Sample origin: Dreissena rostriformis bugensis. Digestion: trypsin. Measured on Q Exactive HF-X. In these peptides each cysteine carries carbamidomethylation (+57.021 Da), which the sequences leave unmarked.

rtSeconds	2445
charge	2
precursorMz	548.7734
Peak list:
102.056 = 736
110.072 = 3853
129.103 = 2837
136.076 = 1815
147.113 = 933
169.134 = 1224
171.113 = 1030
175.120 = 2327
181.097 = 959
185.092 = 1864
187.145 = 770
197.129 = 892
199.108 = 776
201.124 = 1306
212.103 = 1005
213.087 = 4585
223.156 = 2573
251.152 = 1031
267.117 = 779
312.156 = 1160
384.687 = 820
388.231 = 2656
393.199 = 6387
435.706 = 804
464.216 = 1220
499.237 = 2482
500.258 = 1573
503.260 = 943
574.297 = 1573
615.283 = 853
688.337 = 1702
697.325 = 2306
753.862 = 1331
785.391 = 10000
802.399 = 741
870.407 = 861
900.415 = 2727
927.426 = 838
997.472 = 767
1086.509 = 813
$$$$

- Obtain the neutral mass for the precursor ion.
  From (m/z − 1.00728) × 2 we get 1095.532 Da.

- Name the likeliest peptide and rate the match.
  VPDPNADGGVR [firm]

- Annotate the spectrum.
  175.120  y_1+ +R
388.231  y_4+ +GGV
503.260  y_5+ +D
574.297  y_6+ +A
688.337  y_7+ +N
785.391  y_8+ +P
393.199  y_8++
900.415  y_9+ +D
997.472  y_10+ +P
499.237  y_10++
197.129  b_2+ +VP
312.156  b_3+ +D
384.687  y_8-NH3++
169.134  a_2+
185.092  internal PD-CO
212.103  internal PN
213.087  internal PD

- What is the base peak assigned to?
  The identity of the m/z 785.391 peak is y_8+: the last 8 residues (PNADGGVR), charge 1+.